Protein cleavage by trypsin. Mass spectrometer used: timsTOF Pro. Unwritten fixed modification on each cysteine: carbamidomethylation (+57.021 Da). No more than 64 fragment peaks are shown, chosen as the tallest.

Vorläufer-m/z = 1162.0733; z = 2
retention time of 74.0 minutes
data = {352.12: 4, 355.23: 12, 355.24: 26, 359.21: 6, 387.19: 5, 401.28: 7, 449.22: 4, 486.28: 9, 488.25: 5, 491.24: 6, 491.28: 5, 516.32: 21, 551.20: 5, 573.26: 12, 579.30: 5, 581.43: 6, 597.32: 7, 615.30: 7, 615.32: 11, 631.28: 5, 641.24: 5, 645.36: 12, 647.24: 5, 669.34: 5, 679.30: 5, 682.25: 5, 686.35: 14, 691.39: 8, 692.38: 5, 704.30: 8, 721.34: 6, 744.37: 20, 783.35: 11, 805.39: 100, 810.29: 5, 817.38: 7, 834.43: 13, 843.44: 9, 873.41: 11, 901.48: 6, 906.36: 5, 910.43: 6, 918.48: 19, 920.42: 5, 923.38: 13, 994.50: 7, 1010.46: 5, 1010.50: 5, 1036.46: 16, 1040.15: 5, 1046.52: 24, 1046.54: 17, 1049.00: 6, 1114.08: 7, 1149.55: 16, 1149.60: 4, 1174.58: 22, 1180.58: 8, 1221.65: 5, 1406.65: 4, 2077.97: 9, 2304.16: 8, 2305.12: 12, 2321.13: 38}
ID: ILQMEEEYIQQICEDIIR
Match confidence: firm
Close rivals: none
Modifications: only the fixed ones
Elemental formula: C100H163N25O34S2
Share of listed intensity explained: 48%
Backbone bonds with an ion: 14 of 17
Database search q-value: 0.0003
Stretches of unproven order: I16-R18
Assignments:
b3	355.24
y3	401.28
b4	486.28
y4	516.32
EEEY internal	551.20
y9-NH3²⁺	579.30
b5	615.32
y5	645.36
b6	744.37
y6	805.39
b7	873.41
y14-H2O²⁺	910.43
y7	918.48
b8	1036.46
y8	1046.52
y16²⁺	1049.00
b9	1149.55
y9	1174.58